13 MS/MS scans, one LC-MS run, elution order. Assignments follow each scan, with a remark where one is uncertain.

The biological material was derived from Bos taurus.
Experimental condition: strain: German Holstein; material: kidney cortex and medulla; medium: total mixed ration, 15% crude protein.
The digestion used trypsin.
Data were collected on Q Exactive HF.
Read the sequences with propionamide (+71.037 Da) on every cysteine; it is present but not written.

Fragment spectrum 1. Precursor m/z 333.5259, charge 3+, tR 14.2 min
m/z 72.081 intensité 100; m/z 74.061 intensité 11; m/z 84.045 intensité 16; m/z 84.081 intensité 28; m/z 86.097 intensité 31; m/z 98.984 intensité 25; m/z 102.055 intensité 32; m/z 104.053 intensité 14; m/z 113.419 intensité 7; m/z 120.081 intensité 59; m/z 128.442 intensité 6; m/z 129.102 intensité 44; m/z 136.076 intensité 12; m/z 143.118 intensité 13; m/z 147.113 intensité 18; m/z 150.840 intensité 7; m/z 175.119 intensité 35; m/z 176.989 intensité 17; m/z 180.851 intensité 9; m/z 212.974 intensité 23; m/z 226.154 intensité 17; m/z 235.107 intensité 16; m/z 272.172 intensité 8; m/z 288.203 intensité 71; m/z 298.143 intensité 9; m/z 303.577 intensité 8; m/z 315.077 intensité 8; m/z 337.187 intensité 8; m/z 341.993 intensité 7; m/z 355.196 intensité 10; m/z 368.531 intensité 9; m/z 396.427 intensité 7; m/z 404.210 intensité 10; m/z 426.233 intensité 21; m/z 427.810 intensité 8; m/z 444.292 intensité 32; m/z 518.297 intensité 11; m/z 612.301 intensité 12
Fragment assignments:
y1+ +R 175.119
y2+ +I 288.203
y4+ +GV 444.292
b2+ +KP 226.154
b3+ +E 355.196
b4+ +A 426.233
b6+ +EG 612.301
b3-H2O+ 337.187
b6-NH3++ 298.143
b8-NH3++ 404.210
imm V 72.081
imm E-H2O 84.045
imm K-NH3 84.081
imm L/I 86.097
imm E 102.055
Sequence: KPEAEGVIR [confident, 99%]
Monoisotopic mass: 997.5556 Da
Cleavages seen: 7 of 8
Order not fixed by the main ion series: K1-P2

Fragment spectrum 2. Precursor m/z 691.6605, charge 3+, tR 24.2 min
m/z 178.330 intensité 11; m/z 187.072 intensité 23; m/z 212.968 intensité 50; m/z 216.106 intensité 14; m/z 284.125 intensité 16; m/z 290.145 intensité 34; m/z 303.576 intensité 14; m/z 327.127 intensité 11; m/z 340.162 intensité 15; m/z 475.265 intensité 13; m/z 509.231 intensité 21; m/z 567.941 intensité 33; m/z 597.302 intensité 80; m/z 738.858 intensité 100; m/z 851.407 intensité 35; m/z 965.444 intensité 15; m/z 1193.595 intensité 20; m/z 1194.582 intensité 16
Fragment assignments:
y12+ 1193.595
y12++ 597.302
y15++ +PAD 738.858
y18++ +PGA 851.407
b2+ +DA 187.072
PAD internal 284.125
Sequence: DAAGGPGAPADPGRPTGYSGSSK [possible, 60%]

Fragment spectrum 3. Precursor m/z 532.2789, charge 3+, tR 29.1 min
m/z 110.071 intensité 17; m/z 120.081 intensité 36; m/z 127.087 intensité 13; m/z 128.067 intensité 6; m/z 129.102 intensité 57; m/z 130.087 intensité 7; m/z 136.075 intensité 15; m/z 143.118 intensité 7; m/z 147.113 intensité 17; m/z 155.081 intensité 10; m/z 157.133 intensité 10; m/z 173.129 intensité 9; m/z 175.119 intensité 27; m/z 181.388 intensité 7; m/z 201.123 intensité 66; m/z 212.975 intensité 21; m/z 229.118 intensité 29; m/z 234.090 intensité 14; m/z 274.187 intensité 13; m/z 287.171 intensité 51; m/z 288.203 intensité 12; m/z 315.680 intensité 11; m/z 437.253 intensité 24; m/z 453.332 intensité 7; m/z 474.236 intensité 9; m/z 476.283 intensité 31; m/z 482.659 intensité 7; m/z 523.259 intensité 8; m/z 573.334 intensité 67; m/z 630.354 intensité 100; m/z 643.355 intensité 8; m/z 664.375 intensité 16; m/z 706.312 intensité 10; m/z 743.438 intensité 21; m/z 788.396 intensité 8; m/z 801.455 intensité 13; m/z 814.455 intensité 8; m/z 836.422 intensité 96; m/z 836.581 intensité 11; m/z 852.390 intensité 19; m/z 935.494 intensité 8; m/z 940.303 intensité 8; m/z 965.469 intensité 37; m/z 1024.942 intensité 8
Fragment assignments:
y1+ +R 175.119
y2+ +I 288.203
y4+ +ST 476.283
y5+ +P 573.334
y5++ 287.171
y6+ +G 630.354
y6++ 315.680
y7+ +L 743.438
b7+ 852.390
b8+ +L 965.469
b7-CH4SO+ 788.396
b8-H2O++ 474.236
GP-CO internal 127.087
GP internal 155.081
imm F 120.081
Sequence: FKQM[Oxidation]TEALGPSTIR [probable, 90%]
Monoisotopic mass: 1593.8185 Da
Cleavages seen: 6 of 13
Order not fixed by the main ion series: F1-A7, S11-T12

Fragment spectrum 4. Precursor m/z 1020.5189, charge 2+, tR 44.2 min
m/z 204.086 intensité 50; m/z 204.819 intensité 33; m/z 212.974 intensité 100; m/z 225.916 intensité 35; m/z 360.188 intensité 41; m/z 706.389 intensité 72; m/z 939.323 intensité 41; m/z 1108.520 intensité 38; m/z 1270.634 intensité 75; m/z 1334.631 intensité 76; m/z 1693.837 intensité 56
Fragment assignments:
y11+ 1334.631
y14+ +PVY 1693.837
b6+ 706.389
Sequence: FAKPVYPGQTLQTEM[Oxidation]WK [possible, 60%]

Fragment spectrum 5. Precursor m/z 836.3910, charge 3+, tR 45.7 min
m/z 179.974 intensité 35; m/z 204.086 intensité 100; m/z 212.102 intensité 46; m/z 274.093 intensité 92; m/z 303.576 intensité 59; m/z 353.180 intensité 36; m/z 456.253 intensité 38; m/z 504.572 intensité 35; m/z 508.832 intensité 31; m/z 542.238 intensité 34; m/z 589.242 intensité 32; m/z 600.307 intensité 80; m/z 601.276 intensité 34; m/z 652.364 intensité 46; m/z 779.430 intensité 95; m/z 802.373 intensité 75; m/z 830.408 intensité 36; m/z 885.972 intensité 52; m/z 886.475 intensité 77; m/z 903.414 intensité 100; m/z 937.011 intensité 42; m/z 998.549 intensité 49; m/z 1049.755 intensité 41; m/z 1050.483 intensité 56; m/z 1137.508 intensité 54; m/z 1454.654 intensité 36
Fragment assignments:
y4+ 456.253
y6+ +GS 600.307
y8+ +SD 802.373
y9+ +T 903.414
y10+ +F 1050.483
y11+ +S 1137.508
b5+ 601.276
Sequence: MQNNLSPSVSPNTSFTSDGSPSPR [probable, 90%]
Monoisotopic mass: 2506.1394 Da
Cleavages seen: 7 of 23
Order not fixed by the main ion series: M1-L5, S6-T13, S17-D18, G19-S20, P21-R24

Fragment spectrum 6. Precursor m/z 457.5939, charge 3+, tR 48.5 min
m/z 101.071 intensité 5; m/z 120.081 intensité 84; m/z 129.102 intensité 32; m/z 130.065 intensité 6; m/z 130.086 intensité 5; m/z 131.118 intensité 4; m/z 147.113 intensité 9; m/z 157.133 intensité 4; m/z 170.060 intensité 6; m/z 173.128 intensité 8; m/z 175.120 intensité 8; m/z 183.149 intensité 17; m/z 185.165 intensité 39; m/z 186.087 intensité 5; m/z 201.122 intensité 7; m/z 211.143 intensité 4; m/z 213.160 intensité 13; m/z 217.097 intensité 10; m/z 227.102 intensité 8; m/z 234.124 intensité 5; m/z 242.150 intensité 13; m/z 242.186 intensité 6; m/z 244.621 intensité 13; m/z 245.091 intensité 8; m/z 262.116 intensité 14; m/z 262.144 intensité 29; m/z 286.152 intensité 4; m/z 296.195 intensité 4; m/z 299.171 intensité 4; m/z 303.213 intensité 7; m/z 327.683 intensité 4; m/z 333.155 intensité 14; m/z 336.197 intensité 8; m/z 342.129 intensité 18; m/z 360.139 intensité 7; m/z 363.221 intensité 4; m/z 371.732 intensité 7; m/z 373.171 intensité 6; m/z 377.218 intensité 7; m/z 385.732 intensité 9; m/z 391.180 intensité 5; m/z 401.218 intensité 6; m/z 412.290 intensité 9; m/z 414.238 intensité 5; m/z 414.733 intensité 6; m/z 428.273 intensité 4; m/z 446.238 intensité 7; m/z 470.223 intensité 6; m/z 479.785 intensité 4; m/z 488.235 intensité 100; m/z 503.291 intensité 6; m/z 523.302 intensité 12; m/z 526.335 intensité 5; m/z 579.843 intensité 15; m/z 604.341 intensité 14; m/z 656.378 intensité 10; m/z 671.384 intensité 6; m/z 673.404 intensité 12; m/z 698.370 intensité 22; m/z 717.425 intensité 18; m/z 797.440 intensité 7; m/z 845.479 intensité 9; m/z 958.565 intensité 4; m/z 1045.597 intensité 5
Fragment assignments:
y1+ +K 147.113
y3+ +ED 391.180
y4+ +P 488.235
y4++ 244.621
y6+ +PI 698.370
y7+ +V 797.440
b2+ +FN 262.116
b3+ +A 333.155
b4+ +L 446.238
b6+ +KV 673.404
b7++ +P 385.732
y1-H2O+ 129.102
y1-NH3+ 130.086
y3-H2O+ 373.171
y4-H2O+ 470.223
b2-NH3+ 245.091
b6-NH3+ 656.378
b7-NH3++ 377.218
a2+ 234.124
PI-CO internal 183.149
NA internal 186.087
PI internal 211.143
PE internal 227.102
LK internal 242.186
NAL internal 299.171
PED internal 342.129
ALKV internal 412.290
imm F 120.081
Sequence: FNALKVPIPEDK [confident, 99%]
Monoisotopic mass: 1369.7606 Da
Cleavages seen: 9 of 11
Order not fixed by the main ion series: F1-N2, E10-D11
Likely also present: VIISLQLTAEKR (3+, m/z 457.62): y1+ 175.120, b2+ 213.160, y2+ 303.213, y4+ 503.291, y5+ 604.341, y6+ 717.425, y7+ 845.479, y8+ 958.565, y9+ 1045.597

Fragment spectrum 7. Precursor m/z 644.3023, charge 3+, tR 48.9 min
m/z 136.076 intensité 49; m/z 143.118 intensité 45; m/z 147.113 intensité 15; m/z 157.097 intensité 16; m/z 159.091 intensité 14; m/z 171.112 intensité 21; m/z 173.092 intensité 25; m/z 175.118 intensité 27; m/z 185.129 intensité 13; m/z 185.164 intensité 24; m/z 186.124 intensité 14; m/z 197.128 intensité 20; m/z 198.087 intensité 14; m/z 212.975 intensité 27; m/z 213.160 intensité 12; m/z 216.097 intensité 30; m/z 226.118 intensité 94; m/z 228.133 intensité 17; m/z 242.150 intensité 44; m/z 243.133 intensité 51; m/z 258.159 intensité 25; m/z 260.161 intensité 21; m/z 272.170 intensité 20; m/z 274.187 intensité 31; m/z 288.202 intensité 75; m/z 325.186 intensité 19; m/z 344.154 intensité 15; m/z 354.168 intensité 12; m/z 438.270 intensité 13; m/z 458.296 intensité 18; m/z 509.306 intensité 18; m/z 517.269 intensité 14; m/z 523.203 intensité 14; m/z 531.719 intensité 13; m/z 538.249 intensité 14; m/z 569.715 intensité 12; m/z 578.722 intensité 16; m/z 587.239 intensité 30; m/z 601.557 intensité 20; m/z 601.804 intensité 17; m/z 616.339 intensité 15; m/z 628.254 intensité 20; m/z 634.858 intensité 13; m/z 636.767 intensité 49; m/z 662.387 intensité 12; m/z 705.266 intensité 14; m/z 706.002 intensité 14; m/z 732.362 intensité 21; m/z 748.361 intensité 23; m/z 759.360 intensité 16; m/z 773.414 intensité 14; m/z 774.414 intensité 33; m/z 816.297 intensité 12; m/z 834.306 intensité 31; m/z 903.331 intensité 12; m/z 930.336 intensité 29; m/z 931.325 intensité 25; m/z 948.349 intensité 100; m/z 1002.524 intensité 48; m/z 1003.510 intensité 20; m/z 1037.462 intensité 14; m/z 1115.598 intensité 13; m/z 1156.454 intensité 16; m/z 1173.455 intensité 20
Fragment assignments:
y2+ +QL 260.161
b5+ 705.266
b6+ +E 834.306
b7+ +N 948.349
b8++ +P 523.203
b9+ +Q 1173.455
b9++ 587.239
b10++ +V 636.767
y2-H2O+ 242.150
y2-NH3+ 243.133
b6-H2O+ 816.297
b7-H2O+ 930.336
b7-NH3+ 931.325
b9-NH3++ 578.722
b10-NH3++ 628.254
PQV internal 325.186
SQQ internal 344.154
PQVL internal 438.270
PQVLA internal 509.306
imm Y 136.076
Sequence: ETHCYENPQVLASQQL [probable, 90%]
Monoisotopic mass: 1929.8891 Da
Cleavages seen: 7 of 15
Order not fixed by the main ion series: E1-Y5, L11-Q14, Q15-L16
Likely also present: TAIGDTLVQDVR (2+, m/z 644.35): b2+ 173.092, y1+ 175.118, y2+ 274.187, y4+ 517.269, y5+ 616.339, y9+ 1002.524, y10+ 1115.598

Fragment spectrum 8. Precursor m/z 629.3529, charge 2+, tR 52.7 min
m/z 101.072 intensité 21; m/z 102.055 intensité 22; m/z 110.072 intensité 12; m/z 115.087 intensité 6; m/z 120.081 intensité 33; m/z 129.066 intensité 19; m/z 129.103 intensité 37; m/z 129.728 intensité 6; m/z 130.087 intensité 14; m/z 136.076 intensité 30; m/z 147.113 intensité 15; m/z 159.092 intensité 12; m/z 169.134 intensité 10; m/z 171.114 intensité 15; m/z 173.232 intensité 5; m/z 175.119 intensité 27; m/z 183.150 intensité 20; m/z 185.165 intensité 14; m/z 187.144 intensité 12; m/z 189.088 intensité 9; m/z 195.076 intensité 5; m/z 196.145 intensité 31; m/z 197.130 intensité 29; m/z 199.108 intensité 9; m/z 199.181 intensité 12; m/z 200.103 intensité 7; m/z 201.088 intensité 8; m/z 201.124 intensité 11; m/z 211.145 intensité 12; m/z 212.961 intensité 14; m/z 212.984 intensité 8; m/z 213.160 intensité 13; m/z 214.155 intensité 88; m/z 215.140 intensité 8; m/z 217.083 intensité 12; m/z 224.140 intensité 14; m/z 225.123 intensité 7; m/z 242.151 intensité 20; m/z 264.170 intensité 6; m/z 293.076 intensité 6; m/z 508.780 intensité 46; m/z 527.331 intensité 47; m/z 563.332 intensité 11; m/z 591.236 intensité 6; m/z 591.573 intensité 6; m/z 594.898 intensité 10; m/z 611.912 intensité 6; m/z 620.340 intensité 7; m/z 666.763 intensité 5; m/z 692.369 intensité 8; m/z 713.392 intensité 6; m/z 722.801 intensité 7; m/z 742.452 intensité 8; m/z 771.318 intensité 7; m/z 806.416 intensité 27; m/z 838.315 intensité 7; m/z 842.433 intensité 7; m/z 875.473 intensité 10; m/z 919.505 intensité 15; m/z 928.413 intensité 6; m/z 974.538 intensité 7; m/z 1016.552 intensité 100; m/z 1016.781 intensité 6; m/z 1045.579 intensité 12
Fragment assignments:
y1+ +R 175.119
y4+ +QFL 563.332
y5+ +E 692.369
y6+ +N 806.416
y7+ +L 919.505
y8+ +P 1016.552
y8++ 508.780
b2+ +QI 242.151
b2-H2O+ 224.140
b2-NH3+ 225.123
a1+ 101.072
a2+ 214.155
parent-H2O++ 620.340
IP-CO internal 183.150
IP internal 211.145
imm E 102.055
imm F 120.081
Sequence: QIPLNEQFLR [confident, 99%]
Monoisotopic mass: 1256.6877 Da
Cleavages seen: 6 of 9
Order not fixed by the main ion series: Q1-I2, Q7-L9

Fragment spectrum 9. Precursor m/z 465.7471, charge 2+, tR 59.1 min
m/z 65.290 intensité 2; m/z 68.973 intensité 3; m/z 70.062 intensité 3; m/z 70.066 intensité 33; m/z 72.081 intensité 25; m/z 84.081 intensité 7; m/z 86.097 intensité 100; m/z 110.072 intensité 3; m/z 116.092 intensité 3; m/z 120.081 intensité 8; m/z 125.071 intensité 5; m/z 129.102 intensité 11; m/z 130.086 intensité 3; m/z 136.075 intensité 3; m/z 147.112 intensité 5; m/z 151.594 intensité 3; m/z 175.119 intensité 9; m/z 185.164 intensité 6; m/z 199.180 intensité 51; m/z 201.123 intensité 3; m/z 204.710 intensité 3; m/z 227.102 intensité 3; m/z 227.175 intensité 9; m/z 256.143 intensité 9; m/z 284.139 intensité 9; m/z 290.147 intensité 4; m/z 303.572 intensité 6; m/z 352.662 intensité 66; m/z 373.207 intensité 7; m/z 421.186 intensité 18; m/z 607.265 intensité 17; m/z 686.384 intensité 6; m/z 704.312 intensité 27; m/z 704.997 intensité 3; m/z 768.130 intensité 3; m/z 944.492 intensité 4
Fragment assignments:
y1+ +R 175.119
y2+ +D 290.147
y3+ +M 421.186
y4+ +W 607.265
y5+ +P 704.312
y5++ 352.662
b2+ +LL 227.175
a2+ 199.180
PW-CO internal 256.143
PW internal 284.139
imm P 70.066
imm L/I 86.097
Sequence: LLPWMDR [confident, 99%]
Monoisotopic mass: 929.4793 Da
Cleavages seen: 5 of 6
Order not fixed by the main ion series: none

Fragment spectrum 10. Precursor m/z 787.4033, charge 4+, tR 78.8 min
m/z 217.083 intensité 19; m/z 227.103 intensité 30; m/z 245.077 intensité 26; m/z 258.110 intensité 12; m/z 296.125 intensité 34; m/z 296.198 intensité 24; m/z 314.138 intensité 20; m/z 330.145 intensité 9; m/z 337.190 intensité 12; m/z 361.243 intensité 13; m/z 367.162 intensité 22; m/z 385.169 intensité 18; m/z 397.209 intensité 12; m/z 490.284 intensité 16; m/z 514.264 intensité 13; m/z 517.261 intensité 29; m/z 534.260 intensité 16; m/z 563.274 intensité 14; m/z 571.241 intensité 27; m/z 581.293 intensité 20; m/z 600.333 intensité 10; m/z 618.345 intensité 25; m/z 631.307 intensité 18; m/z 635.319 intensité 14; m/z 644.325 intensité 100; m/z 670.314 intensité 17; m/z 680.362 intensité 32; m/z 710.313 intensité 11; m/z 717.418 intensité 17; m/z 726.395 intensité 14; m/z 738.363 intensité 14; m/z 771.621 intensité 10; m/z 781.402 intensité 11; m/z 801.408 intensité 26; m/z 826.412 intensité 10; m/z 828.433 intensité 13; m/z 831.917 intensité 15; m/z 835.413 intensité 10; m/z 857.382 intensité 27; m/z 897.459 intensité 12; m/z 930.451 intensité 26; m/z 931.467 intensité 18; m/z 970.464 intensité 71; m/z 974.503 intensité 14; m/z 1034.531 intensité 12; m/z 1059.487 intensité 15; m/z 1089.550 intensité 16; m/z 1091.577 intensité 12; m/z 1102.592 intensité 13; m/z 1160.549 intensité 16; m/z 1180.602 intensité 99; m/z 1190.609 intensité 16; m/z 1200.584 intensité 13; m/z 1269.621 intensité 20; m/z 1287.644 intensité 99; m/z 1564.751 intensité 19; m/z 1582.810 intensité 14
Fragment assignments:
y3+ +TLK 361.243
y4+ +E 490.284
y5+ +Q 618.345
y6+ +V 717.418
y8+ +EQ 974.503
y9+ +D 1089.550
y10+ +T 1190.609
y11+ +P 1287.644
y11++ 644.325
y14+ +PVV 1582.810
b2+ +DE 245.077
b7+ 710.313
b8+ +F 857.382
b9+ +L 970.464
b10++ +P 534.260
b11+ +L 1180.602
b15+ 1564.751
y5-H2O+ 600.333
y7-NH3+ 828.433
y11-H2O+ 1269.621
y11-H2O++ 635.319
b14-H2O++ 738.363
a2+ 217.083
PE internal 227.103
EQ internal 258.110
PVV internal 296.198
PESA internal 385.169
PESAPV internal 581.293
Sequence: DEASGLHFLPLPESAPVVPTDEQVQETLK [confident, 99%]
Monoisotopic mass: 3145.5819 Da
Cleavages seen: 15 of 28
Order not fixed by the main ion series: D1-E2, A3-H7, P12-A15, P16-V18, E22-Q23, T27-K29

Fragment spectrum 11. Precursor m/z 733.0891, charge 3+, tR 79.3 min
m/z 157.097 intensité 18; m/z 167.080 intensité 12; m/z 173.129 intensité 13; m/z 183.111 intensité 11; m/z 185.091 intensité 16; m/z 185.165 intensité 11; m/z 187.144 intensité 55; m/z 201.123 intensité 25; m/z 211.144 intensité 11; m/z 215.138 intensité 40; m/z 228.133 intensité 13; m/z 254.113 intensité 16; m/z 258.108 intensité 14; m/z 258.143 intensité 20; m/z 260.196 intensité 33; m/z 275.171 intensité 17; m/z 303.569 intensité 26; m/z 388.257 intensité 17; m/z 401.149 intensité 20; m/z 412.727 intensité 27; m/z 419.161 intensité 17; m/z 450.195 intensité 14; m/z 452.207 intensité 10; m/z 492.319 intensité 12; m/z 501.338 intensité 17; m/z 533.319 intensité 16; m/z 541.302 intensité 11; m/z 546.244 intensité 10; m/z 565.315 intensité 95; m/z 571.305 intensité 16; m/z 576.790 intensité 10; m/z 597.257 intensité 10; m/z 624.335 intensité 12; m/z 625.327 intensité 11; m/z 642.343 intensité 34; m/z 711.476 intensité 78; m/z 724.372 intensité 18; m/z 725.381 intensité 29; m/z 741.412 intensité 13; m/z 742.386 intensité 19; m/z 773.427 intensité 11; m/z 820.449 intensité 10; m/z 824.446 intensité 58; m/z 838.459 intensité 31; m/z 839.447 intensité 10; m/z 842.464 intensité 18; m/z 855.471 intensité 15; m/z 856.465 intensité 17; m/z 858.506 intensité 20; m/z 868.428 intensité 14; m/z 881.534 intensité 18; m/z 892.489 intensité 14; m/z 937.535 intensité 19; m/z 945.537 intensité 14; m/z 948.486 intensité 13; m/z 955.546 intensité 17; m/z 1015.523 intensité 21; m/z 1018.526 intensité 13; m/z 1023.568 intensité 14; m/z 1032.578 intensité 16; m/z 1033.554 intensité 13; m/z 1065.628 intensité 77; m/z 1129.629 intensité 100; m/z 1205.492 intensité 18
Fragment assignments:
y2+ +QK 275.171
y3+ +L 388.257
y4+ +L 501.338
y6+ +PL 711.476
y7+ +M[Oxidation] 858.506
y8+ +S 945.537
y9+ +S 1032.578
y10+ +P 1129.629
y10++ 565.315
b2+ +VT 201.123
b5+ +LQE 571.305
b6+ +A 642.343
b7+ +V 741.412
b8+ +T 842.464
b9+ +L 955.546
y2-NH3+ 258.143
y10-CH4SO+ 1065.628
y10-CH4SO++ 533.319
b2-H2O+ 183.111
b6-H2O+ 624.335
b6-NH3+ 625.327
b8-H2O+ 824.446
b9-H2O+ 937.535
a2+ 173.129
PS-CO internal 157.097
PS-H2O internal 167.080
PS internal 185.091
TL-CO internal 187.144
LP internal 211.144
TL internal 215.138
QE internal 258.108
PSSM[Oxidation] internal 419.161
Sequence: VTLQEAVTLLPSSM[Oxidation]PLLLQK [confident, 99%]
Monoisotopic mass: 2196.2439 Da
Cleavages seen: 14 of 19
Order not fixed by the main ion series: V1-T2, L3-E5, P15-L16, Q19-K20

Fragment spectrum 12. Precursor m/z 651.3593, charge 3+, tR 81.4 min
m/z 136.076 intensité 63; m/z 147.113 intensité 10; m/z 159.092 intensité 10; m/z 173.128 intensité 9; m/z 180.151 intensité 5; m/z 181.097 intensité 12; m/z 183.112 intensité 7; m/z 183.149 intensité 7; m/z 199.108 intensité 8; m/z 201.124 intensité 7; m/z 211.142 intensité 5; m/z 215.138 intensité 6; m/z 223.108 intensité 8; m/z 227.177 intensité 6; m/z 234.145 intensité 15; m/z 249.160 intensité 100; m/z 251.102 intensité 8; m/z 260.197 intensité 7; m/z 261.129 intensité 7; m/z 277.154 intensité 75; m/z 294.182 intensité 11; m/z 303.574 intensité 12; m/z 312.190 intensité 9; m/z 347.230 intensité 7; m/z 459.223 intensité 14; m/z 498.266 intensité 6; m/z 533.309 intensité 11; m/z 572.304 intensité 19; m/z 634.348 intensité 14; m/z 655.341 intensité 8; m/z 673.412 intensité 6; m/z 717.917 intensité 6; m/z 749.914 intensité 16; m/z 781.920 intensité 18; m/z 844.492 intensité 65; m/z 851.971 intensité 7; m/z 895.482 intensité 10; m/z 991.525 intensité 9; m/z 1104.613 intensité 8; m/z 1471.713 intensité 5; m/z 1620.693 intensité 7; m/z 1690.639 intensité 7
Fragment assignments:
y1+ +K 147.113
y2+ +S 234.145
y3+ +L 347.230
y4+ +W 533.309
y7+ +PLT 844.492
y8+ +M[Oxidation] 991.525
y9+ +L 1104.613
y13++ 781.920
b2+ +YI 277.154
a2+ 249.160
LS-CO internal 173.128
PT-H2O internal 181.097
LS-H2O internal 183.112
IP-CO internal 183.149
PT internal 199.108
LS internal 201.124
IP internal 211.142
TI internal 215.138
II internal 227.177
IM[Oxidation] internal 261.129
IPT-H2O internal 294.182
IPT internal 312.190
imm Y 136.076
imm W 159.092
Sequence: YIIPTIM[Oxidation]LM[Oxidation]PLTWLSK [confident, 99%]
Monoisotopic mass: 1951.0563 Da
Cleavages seen: 9 of 15
Order not fixed by the main ion series: Y1-I2, P4-M7, P10-T12

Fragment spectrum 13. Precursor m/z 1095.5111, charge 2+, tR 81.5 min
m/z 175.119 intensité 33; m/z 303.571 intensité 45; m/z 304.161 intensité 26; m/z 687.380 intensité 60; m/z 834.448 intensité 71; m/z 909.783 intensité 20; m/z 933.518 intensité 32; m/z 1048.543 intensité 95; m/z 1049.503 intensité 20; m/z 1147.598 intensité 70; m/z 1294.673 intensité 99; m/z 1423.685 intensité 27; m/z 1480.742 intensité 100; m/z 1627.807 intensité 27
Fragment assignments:
y1+ +R 175.119
y2+ +E 304.161
y6+ 687.380
y7+ +F 834.448
y8+ +V 933.518
y9+ +D 1048.543
y10+ +V 1147.598
y11+ +F 1294.673
y13+ +GE 1480.742
y14+ +F 1627.807
Sequence: VNSM[Oxidation]DFGEFVDVFGNVIER [confident, 99%]
Monoisotopic mass: 2189.0099 Da
Cleavages seen: 10 of 18
Order not fixed by the main ion series: V1-D5, G7-E8, G14-I17